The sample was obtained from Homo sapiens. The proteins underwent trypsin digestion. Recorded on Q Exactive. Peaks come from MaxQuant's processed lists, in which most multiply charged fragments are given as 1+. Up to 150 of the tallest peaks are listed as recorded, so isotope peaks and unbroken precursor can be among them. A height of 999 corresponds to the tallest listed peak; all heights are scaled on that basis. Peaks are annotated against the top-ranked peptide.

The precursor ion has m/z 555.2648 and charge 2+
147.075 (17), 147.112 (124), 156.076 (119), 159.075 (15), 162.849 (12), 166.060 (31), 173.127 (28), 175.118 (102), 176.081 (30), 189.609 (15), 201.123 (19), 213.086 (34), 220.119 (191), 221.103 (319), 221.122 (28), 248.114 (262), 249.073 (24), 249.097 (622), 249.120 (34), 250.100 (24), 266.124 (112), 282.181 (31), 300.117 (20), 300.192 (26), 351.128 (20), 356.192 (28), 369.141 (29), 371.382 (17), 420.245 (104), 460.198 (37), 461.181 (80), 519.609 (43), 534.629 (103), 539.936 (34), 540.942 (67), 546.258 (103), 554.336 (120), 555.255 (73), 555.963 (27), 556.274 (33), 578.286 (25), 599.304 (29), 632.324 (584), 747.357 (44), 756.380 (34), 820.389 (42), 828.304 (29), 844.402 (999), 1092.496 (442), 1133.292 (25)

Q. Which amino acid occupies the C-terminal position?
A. Lysine, symbol K.

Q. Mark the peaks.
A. 147.11: y1, 213.09: PD internal, 248.11: b2-H2O, 249.10: b2-NH3, 250.10: b2-NH3 isotope, 266.12: b2, 300.12: PDS internal, 420.25: y4, 460.20: b4-H2O, 461.18: b4-NH3, 546.26: precursor-H2O++, 632.32: y6, 747.36: y7, 844.40: y8

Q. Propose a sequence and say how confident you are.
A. QHPDPDSSVK (99%)

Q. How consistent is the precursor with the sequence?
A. Computed m/z 555.2647, giving +0.1 ppm error.

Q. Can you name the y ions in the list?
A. y1, y4, y6, y7 and y8.

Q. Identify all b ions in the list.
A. b2.

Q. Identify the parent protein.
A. Lipopolysaccharide-responsive and beige-like anchor protein (LRBA, P50851), residues 803 to 812.